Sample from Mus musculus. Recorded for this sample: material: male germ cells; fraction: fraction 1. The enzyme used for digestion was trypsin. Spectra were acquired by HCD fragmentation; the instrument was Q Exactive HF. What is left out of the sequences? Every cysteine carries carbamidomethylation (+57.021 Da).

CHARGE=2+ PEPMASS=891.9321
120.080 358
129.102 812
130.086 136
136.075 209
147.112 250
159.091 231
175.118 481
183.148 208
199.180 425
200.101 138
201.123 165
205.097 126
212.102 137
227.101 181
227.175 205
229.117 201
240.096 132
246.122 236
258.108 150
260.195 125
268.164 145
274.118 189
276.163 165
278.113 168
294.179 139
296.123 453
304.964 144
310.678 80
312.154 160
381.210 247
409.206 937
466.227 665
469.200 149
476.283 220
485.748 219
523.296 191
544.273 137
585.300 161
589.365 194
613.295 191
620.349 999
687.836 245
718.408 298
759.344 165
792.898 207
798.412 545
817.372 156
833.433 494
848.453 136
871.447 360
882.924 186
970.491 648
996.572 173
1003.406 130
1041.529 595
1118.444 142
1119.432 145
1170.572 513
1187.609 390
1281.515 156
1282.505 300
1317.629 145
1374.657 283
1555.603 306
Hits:
* [Gln->pyro-Glu]-QSPLGFEAHDEITVTR, probability 99%
Mods: cyclisation to pyroglutamate on the N-terminus
Formula: C78H119N21O27
Mass error: -4.9 ppm
Bonds covered: 13 of 15
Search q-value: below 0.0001
Protein match: Structural maintenance of chromosomes protein 2 (Smc2, Q8CG48)
Position in protein: 90-105
Order not fixed by the main ion series: Q1-S2, T13-V14
Fragment assignments: 120.080 = Imm-F; 175.118 = y_1; 201.123 = int. TV; 205.097 = int. GF; 268.164 = int. PLG; 276.163 = y_2; 278.113 = b_3-H2O; 296.123 = b_3; 381.210 = a_4; 409.206 = b_4; 466.227 = b_5; 476.283 = y_4; 485.748 = y_8²⁺; 544.273 = int. PLGFE; 585.300 = a_6; 589.365 = y_5; 613.295 = b_6; 687.836 = y_12²⁺; 718.408 = y_6; 792.898 = y_14²⁺; 833.433 = y_7; 882.924 = p-H2O²⁺; 970.491 = y_8; 1041.529 = y_9; 1170.572 = y_10; 1317.629 = y_11; 1374.657 = y_12